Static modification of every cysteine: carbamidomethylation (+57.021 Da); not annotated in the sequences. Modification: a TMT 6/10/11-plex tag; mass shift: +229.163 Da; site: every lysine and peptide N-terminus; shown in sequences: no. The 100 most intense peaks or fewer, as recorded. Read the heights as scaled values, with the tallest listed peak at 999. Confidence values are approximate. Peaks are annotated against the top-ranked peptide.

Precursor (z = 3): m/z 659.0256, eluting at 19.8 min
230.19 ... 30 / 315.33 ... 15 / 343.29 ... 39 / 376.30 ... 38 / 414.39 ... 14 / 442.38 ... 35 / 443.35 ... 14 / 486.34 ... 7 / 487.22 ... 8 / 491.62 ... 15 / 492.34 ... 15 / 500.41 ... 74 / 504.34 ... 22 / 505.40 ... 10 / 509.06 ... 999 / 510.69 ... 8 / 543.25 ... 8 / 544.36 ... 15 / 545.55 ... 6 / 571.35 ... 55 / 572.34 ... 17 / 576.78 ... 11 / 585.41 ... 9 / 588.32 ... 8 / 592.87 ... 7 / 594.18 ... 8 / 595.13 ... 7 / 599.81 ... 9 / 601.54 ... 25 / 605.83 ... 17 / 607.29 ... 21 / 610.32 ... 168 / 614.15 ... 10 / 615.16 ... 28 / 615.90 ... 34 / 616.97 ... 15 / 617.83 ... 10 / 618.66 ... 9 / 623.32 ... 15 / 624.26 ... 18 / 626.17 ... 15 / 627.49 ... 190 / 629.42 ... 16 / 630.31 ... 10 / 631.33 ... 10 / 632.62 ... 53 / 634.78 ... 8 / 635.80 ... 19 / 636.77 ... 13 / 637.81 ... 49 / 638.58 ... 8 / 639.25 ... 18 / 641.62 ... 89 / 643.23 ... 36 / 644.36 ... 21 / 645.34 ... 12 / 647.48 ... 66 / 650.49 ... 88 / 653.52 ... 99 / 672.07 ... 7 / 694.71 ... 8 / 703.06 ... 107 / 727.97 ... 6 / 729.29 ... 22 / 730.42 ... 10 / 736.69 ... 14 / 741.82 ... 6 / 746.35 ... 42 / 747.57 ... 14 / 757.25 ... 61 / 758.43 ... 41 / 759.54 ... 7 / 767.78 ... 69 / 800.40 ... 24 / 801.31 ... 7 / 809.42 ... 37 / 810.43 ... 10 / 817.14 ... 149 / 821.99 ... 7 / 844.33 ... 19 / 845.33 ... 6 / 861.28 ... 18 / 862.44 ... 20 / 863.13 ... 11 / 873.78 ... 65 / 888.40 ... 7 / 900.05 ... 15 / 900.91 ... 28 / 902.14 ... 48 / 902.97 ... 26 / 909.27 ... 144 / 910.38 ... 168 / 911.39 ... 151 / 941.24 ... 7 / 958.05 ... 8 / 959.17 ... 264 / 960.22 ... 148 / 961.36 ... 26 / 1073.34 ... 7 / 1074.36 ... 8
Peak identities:
376.30	y1 +K
504.34	y2 +Q
746.35	y4 +NQ
509.06	y6^2 +NR
703.06	y10^2
817.14	y12^2 +VE
343.29	b1 +L
442.38	b2 +V
571.35	b3 +E
757.25	b5 +GE
959.17	b7 +SD
800.40	b12^2
610.32	b4-H2O or y8^2
443.35	b2+i
505.40	y2+i
572.34	b3+i
960.22	b7+i
Likeliest peptide: LVEGESDNRNQQK - 99%
Modified residues: only the fixed ones; Precursor mass error: +0.7 ppm; Bond coverage: 8 of 12; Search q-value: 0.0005; Protein's organism: Homo sapiens; Order taken from the database: G4-E5, S6-D7, N8-R9, N10-Q11

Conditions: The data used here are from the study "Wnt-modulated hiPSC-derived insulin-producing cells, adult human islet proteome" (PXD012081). Sample origin: Homo sapiens. Conditions of this sample: run type: fraction series; material: hiPSC-derived pancreatic endocrine cells and adult pancreatic islets (mixed in TMT pool); extract: basic pH reversed-phase peptide fraction. Protease used: trypsin. Fragmentation by CID; spectra measured on Orbitrap Fusion. The fragment scans are low resolution (about ±0.5 m/z).